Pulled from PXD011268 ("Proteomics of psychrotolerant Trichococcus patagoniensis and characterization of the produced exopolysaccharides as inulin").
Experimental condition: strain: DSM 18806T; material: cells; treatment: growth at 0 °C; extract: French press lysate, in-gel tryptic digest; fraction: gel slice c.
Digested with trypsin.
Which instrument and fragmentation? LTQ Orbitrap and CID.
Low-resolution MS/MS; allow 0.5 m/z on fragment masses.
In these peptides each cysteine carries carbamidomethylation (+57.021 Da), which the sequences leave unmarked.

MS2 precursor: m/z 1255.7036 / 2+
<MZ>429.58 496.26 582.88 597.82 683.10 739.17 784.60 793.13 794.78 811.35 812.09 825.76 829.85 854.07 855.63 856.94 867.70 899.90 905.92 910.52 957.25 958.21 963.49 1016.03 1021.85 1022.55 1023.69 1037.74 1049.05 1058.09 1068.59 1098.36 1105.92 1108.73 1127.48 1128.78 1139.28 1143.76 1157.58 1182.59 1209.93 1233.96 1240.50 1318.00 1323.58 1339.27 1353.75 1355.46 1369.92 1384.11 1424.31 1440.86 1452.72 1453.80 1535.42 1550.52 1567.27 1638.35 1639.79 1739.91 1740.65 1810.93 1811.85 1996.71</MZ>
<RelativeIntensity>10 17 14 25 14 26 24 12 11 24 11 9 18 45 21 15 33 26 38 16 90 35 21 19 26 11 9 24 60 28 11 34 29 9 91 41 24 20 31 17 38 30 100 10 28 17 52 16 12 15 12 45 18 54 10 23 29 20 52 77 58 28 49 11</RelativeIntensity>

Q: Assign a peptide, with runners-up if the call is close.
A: LADDVADATADVIIGLGGGKIIDVAK, 0.99

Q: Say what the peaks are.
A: 957.25 y10 | 1127.48 y12 | 1240.50 y13 | 1353.75 y14 | 1452.72 y15 | 784.60 y16^2 | 1739.91 y18 | 1810.93 y19 | 905.92 y19^2 | 963.49 y20^2 | 1049.05 y22^2 | 1105.92 y23^2 | 1157.58 b12 | 1182.59 b25^2 | 496.26 b5-H2O | 1139.28 b12-H2O | 958.21 y10 M+1